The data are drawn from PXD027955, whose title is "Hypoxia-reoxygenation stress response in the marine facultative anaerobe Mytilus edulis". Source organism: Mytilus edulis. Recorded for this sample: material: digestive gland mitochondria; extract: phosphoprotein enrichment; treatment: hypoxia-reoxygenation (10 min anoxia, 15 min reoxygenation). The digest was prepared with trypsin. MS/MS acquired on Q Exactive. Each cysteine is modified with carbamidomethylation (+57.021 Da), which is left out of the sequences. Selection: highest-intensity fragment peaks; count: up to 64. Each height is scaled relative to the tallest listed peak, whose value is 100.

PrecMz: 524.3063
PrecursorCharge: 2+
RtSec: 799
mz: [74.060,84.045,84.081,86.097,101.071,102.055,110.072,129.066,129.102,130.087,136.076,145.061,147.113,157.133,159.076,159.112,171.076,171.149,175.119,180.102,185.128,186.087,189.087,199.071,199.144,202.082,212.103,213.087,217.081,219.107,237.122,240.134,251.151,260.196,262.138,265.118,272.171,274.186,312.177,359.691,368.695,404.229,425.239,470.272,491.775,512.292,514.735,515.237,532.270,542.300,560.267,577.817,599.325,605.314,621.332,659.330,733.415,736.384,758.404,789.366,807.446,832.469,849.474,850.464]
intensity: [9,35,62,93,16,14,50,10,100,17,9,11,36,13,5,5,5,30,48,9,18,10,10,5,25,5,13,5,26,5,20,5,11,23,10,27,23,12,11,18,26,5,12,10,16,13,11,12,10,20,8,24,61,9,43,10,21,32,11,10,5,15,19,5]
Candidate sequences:
- VVIHSSIHR (99%)
Theoretical neutral mass: 1046.5985 Da | Matched intensity: 35% | Backbone bonds with an ion: 6 of 8 | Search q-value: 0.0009 | Source protein: EIF3M (MEDL_783, A0A8S3PUC6) | Organism: Mytilus edulis
Annotation: 86.097 imm(L/I), 110.072 imm(H), 171.149 a2, 175.119 y1, 199.144 b2, 312.177 y2, 359.691 y6-H2O++, 368.695 y6++, 425.239 y7++, 512.292 y4, 599.325 y5, 736.384 y6, 849.474 y7